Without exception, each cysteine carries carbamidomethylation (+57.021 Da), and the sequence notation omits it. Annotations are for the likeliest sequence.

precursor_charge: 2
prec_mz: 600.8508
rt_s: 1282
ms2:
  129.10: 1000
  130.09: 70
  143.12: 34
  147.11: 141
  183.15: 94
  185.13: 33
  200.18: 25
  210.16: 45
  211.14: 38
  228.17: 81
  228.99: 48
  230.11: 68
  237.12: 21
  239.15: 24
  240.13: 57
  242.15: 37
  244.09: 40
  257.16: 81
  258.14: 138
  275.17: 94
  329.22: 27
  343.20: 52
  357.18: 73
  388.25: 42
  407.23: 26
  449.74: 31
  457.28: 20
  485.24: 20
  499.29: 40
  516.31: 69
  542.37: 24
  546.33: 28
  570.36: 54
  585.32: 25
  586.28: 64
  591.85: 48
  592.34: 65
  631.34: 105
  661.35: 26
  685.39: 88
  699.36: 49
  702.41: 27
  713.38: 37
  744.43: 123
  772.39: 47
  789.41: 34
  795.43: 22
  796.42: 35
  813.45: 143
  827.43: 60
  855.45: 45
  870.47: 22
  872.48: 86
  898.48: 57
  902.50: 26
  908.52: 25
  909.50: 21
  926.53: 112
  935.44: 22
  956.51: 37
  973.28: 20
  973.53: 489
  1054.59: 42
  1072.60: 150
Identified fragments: no assignments
Best hit: no peptide assigned

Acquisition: Sample details: organism: Metallosphaera javensis; material: whole cells; treatment: none (host monoculture). The protease used was trypsin. Setup: Orbitrap Exploris 480, HCD.